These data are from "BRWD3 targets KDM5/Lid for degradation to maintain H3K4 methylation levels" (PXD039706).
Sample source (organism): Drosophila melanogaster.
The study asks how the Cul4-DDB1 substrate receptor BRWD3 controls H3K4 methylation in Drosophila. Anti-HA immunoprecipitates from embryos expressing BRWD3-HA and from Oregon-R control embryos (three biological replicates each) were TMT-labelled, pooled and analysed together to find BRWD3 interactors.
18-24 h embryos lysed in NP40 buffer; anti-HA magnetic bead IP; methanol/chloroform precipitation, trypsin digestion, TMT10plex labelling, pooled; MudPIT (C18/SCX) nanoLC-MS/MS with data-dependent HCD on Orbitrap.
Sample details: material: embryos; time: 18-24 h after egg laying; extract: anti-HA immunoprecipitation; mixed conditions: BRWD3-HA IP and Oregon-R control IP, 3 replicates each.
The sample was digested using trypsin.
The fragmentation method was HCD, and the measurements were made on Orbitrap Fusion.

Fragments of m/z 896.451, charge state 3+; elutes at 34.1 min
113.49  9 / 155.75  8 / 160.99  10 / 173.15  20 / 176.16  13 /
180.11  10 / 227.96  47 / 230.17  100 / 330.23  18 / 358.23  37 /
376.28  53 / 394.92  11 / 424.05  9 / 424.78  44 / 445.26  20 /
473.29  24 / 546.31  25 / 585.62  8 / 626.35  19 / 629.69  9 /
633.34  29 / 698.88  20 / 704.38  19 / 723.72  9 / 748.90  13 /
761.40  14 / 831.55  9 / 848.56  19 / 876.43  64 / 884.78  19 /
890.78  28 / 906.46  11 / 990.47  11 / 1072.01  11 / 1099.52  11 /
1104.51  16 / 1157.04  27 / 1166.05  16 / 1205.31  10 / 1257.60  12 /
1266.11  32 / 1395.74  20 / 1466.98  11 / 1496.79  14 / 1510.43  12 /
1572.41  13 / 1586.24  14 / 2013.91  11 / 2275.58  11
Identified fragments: [(376.28, "y1 +K[TMT6plex]"), (848.56, "y3 +K[TMT6plex]D"), (424.78, "y3(2+)"), (626.35, "y8(2+)"), (1395.74, "y10 +GS"), (1496.79, "y11 +T"), (748.90, "y11(2+)"), (906.46, "y14(2+) +NNS"), (358.23, "b1 +[TMT6plex]-Q"), (445.26, "b2 +S"), (546.31, "b3 +T"), (633.34, "b4 +S"), (704.38, "b5 +A"), (761.40, "b6 +G"), (876.43, "b7 +D"), (990.47, "b8 +N"), (1104.51, "b9 +N"), (473.29, "y2-H2O"), (1157.04, "y20-NH3(2+)"), (330.23, "a1"), (890.78, "prec-NH3(3+)"), (230.17, "whole tag")]
Hits:
1. [TMT6plex]-QSTSAGDNNSTGSGGSSDK[TMT6plex]DK[TMT6plex], 0.99
Elemental formula: C98[13C]12H182N29[15N]3O45
Calculated monoisotopic mass: 2686.3250 Da
Bonds covered: 14 of 20
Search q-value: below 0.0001